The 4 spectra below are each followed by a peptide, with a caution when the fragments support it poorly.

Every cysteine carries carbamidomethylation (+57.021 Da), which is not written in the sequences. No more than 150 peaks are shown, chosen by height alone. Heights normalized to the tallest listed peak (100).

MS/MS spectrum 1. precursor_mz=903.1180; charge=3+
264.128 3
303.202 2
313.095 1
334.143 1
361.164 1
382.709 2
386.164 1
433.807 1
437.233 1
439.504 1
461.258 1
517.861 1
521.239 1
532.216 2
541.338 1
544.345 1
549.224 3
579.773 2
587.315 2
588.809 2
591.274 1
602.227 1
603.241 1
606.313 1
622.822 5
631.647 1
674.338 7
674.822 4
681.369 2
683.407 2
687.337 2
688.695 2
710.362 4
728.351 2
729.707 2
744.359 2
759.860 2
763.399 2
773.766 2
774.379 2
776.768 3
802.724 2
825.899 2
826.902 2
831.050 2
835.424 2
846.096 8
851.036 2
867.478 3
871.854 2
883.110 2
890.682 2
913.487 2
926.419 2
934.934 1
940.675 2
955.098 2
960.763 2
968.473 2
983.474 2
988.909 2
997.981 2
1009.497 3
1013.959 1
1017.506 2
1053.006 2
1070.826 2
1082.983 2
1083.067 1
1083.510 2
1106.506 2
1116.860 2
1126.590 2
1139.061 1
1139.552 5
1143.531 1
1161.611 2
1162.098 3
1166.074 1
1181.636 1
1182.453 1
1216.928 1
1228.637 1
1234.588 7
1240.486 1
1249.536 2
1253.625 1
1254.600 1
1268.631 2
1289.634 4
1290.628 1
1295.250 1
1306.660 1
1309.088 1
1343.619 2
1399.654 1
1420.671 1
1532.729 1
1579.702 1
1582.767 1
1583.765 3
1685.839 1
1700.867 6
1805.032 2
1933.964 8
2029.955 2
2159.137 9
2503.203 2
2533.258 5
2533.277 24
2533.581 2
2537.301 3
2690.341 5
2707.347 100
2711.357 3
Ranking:
1. SSPNYPKPHPELAYCVWHIQVGK (prob. 0.99)
Mods: only the fixed ones | Share of listed intensity explained: 49% | Bond coverage: 13 of 22 | From protein: CUB and zona pellucida-like domain-containing protein 1 (Cuzd1, P70412) | Taxon: Mus musculus | Residues the ladder does not order: P3-N4, P6-K7, P8-E11, C15-V16, V21-K23
Identified fragments:
  303.202 y3
  386.164 b4
  544.345 y5
  549.224 b5
  674.338 b12 2+
  774.379 b7
  867.478 y7
  1013.959 b17 2+
  1126.590 y9
  1139.061 b19 2+
  1161.611 y19 2+
  1234.588 b11
  1289.634 y10
  1290.628 y10 iso1
  1933.964 y16
  2159.137 y18
  2533.277 y21
  2707.347 p

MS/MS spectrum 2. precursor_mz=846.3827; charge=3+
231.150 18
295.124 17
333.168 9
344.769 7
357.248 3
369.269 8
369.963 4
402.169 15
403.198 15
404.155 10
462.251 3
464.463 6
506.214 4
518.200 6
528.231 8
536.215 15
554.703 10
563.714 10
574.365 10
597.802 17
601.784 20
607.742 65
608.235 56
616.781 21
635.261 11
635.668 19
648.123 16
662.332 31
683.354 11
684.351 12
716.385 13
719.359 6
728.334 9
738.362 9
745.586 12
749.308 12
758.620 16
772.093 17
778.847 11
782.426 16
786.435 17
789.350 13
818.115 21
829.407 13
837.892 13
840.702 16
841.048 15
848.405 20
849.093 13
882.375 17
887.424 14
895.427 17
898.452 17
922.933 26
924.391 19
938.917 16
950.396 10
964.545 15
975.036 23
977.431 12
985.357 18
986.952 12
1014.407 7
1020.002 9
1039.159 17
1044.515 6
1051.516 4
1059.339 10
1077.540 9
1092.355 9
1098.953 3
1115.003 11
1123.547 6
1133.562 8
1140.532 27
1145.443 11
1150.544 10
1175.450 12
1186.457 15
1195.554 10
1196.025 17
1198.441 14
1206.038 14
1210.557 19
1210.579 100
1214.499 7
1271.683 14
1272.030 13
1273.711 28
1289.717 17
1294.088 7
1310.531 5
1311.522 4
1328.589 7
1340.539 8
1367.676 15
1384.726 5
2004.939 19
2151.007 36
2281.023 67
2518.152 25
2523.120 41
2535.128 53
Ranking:
1. QEEFESIEEALPDTDVLYMTR, carrying a sodium ion in place of a proton (+21.982 Da) at an undetermined site (prob. 0.40)
Identified fragments:
  662.332 y11 2+
  683.354 y5
  782.426 y6
  837.892 y14 2+
  840.702 p-NH3 3+
  1014.407 b8
  1140.532 y19 2+
  1196.025 y20-H2O 2+
  1210.579 y10
  1214.499 b10
  1310.531 b11-NH3
  2151.007 y18

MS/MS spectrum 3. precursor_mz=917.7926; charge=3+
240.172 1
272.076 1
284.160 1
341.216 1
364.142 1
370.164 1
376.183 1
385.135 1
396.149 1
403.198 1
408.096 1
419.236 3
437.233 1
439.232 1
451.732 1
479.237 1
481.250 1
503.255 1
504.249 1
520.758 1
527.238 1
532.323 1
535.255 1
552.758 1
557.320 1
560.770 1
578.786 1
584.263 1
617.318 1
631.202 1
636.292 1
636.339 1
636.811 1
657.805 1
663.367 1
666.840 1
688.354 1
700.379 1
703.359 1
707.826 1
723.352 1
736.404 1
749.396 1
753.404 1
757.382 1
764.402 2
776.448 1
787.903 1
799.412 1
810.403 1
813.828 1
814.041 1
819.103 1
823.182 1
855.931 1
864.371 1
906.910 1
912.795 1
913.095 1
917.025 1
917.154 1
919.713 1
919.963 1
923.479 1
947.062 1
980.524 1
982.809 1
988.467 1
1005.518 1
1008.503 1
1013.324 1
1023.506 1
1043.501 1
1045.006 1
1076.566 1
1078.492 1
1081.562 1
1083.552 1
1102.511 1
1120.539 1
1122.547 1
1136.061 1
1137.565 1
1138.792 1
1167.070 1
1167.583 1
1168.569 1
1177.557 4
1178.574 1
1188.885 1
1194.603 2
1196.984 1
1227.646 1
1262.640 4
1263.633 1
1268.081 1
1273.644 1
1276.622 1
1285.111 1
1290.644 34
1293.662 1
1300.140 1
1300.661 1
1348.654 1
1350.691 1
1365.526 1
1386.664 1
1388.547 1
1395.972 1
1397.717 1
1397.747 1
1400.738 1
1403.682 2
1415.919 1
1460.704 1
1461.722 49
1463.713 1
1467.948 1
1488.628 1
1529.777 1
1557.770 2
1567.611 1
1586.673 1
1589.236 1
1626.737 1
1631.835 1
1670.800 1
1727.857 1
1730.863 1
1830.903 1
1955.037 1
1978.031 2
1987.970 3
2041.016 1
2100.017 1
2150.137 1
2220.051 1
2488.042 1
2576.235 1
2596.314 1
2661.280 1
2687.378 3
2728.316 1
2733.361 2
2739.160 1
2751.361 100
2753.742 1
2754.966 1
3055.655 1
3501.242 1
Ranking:
1. GPP[+15.9949]GRP[+15.9949]GLP[+15.9949]GADGLP[+15.9949]GPP[+15.9949]GTM[+15.9949]LMLPFR (prob. 0.35)
Identified fragments:
  284.160 internal P[+15.9949]GL
  419.236 y3
  439.232 b9 2+
  481.250 b5
  503.255 b11 2+
  504.249 y8-NH3 2+
  532.323 y4
  560.770 b12 2+
  636.811 b14-H2O 2+
  663.367 y5
  764.402 b8
  776.448 y6
  787.903 y14 2+
  923.479 y7
  988.467 b21 2+
  1005.518 b11
  1045.006 b22 2+
  1081.562 y9
  1102.511 b12-H2O
  1120.539 b12
  1136.061 y22 2+
  1167.070 b24 2+
  1177.557 b13
  1194.603 y10
  1273.644 y11-H2O
  1290.644 b14
  1348.654 y12
  1386.664 b15-NH3
  1397.717 y13-CH4SO
  1403.682 b15
  1460.704 b16
  1461.722 y13
  1529.777 a17
  1557.770 b17
  1631.835 y15
  1670.800 b18
  1727.857 b19
  1987.970 y19
  2220.051 b23
  2751.361 p

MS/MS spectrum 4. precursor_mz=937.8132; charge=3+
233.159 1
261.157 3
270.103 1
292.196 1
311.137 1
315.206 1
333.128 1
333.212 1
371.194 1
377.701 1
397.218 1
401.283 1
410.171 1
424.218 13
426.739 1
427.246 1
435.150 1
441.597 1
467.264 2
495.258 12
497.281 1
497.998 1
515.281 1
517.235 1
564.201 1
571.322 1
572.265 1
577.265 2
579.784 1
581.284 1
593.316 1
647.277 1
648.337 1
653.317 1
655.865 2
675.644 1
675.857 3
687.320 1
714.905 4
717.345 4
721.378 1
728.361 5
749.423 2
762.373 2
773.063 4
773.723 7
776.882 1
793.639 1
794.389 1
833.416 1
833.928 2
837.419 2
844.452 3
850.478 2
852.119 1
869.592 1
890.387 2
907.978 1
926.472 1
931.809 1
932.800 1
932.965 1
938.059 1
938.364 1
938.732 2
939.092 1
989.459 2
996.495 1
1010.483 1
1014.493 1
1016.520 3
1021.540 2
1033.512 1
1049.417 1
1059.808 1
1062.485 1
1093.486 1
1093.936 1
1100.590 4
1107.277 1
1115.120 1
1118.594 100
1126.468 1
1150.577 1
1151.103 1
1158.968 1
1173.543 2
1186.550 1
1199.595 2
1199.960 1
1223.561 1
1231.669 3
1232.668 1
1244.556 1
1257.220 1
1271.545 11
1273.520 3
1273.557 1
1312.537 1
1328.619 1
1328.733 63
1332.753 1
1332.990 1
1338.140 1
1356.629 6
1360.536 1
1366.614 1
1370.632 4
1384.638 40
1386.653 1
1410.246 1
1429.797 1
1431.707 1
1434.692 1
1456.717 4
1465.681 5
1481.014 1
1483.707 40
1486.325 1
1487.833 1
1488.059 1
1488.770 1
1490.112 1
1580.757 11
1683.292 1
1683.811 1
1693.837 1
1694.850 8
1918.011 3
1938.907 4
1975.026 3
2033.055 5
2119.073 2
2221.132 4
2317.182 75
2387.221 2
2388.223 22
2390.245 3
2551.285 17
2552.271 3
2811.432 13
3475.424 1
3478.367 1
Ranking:
1. LFYAPTSGGPEELVPIPGNTNYAILR with a sodium ion in place of a proton (+21.982 Da); the site is not settled (prob. 0.90)
From protein: Collagen alpha-1(XII) chain (Col12a1, Q60847) | Taxon: Mus musculus
Identified fragments:
  261.157 b2
  311.137 internal FY
  401.283 y3
  424.218 b3
  435.150 internal GPE[+21.9819]E
  467.264 a4
  495.258 b4
  647.277 internal PGNTNY
  655.865 y12-H2O 2+
  749.423 y6
  762.373 b7-H2O
  837.419 b8
  850.478 y7
  931.809 p-H2O 3+
  1016.520 y19 2+
  1021.540 y9
  1100.590 y10-H2O
  1118.594 y10
  1150.577 y22-NH3 2+
  1231.669 y11
  1232.668 y11 iso1
  1271.545 b12
  1328.733 y12
  1366.614 b13-H2O
  1384.638 b13
  1465.681 b14-H2O
  1483.707 b14
  1580.757 b15
  1693.837 b16
  1918.011 y17
  1975.026 y18
  2119.073 y20
  2317.182 y22
  2388.223 y23
  2551.285 y24
  2552.271 y24 iso1
  2811.432 p

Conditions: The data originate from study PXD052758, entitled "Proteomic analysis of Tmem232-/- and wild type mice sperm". The sample was sourced from Mus musculus. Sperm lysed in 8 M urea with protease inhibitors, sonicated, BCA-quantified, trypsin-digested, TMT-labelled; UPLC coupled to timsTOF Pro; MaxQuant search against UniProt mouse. Proteolysis: trypsin. Instrument = timsTOF Pro. Peaks come from MaxQuant's processed lists, in which most multiply charged fragments are given as 1+.